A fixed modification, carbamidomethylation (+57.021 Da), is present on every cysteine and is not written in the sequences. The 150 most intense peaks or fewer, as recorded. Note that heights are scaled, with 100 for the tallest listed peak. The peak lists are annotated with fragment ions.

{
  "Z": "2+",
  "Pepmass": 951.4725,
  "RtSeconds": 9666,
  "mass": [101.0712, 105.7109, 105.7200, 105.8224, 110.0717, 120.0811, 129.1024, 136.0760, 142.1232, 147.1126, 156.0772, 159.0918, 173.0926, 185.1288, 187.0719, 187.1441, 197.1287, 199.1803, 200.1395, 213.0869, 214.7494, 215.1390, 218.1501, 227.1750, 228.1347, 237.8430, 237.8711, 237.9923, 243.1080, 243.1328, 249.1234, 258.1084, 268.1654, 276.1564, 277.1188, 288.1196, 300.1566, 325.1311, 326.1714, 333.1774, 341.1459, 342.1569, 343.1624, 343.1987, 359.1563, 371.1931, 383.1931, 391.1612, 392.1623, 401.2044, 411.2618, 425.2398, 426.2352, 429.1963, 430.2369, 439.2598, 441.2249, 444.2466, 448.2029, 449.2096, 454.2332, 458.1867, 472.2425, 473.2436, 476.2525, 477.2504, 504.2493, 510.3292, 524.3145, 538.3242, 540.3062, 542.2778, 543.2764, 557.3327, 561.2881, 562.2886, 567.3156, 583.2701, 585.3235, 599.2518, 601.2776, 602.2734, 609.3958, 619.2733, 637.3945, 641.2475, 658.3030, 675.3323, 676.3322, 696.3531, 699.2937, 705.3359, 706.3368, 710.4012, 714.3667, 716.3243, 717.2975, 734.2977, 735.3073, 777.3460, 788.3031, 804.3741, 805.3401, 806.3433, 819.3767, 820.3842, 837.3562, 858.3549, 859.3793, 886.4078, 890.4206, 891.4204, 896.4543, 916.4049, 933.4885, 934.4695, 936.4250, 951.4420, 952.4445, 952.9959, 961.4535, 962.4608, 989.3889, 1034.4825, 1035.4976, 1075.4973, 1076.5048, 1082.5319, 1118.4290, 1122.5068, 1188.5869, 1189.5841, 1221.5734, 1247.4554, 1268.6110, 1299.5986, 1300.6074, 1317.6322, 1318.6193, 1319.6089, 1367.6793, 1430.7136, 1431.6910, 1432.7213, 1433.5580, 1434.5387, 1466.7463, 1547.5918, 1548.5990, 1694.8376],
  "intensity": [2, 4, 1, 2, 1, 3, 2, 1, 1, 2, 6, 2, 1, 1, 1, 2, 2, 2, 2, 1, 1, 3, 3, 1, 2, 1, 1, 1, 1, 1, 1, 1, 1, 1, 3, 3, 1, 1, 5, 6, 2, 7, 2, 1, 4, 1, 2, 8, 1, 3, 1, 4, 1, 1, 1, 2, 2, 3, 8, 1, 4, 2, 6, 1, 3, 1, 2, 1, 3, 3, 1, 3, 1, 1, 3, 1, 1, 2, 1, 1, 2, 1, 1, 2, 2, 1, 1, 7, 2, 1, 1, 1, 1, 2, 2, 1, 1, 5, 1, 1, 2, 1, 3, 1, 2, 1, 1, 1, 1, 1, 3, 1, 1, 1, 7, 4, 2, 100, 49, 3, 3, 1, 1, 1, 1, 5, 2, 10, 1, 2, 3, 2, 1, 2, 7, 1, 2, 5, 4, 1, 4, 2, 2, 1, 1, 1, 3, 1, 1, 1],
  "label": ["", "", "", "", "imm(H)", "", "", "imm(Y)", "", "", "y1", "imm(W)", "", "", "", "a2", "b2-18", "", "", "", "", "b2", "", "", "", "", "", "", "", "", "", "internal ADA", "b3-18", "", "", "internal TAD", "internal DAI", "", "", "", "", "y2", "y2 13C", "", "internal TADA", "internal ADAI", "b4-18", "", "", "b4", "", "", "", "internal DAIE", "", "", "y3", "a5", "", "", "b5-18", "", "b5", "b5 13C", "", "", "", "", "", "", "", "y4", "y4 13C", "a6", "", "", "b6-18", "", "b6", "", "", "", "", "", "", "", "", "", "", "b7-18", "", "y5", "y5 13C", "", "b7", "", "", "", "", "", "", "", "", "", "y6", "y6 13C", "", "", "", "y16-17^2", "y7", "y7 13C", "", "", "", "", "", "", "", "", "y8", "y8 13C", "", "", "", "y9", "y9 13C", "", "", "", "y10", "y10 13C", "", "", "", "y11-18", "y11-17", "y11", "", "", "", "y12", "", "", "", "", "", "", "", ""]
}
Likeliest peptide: LTADAIELNAANYTVWH (99%)
PTMs: none; Elemental formula: C86H128N22O27; Calculated monoisotopic mass: 1900.9319 Da; Explained intensity: 23%; Species: Gallus gallus; Observed mass: 1900.930 Da; Stretches of unproven order: L1-T2, A3-D4

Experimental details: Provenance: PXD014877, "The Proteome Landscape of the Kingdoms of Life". Recorded for this sample: organism: Gallus gallus; fraction: high-pH fraction 7. The enzyme used for digestion was trypsin. MS2 spectra: HCD, acquired on Q Exactive.